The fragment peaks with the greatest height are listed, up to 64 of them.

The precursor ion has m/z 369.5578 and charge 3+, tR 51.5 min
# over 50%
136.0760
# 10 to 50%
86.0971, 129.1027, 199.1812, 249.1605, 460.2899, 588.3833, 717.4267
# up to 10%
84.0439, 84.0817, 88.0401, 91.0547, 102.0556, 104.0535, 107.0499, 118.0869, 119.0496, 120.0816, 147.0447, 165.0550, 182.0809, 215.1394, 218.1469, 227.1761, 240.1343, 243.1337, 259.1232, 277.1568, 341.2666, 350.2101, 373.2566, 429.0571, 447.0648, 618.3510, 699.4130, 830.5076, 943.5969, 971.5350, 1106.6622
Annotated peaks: immonium Y = 136.0760, immonium L/I = 86.0971, y5 = 588.3833, y6 = 717.4267, y4 = 460.2899, int(LL-CO) = 199.1812, a2 = 249.1605, parent = 1106.6622, int(LE-CO) = 215.1394, y7 = 830.5076, y8 = 943.5969, int(LL) = 227.1761, immonium K-NH3 = 84.0817, immonium E-H2O = 84.0439, int(LE) = 243.1337, y6-H2O(2+) = 350.2101, y6-H2O = 699.4130, immonium E = 102.0556, b2 = 277.1568, y3 = 373.2566, y1 = 118.0869
Leading candidate: YLLEKSRVV
Confidence in the match: probable
Next best: YLIEKSRVV [outside chance]
The sequence fits with Ile and with Leu.
Molecular formula: C51H87N13O14
Monoisotopic mass: 1105.6495 Da
Mass error: +1.8 ppm
Explained intensity: 82%
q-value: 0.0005
Measured neutral mass: 1105.652 Da
Stretches of unproven order: R7-V8

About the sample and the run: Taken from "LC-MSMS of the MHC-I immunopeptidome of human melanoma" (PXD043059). Species sampled: Homo sapiens. Sample conditions: extract: MHC class I immunoprecipitated peptides. The peptides under study were measured in the absence of a protease digestion step. The experiment used orbitrap as its mass spectrometer.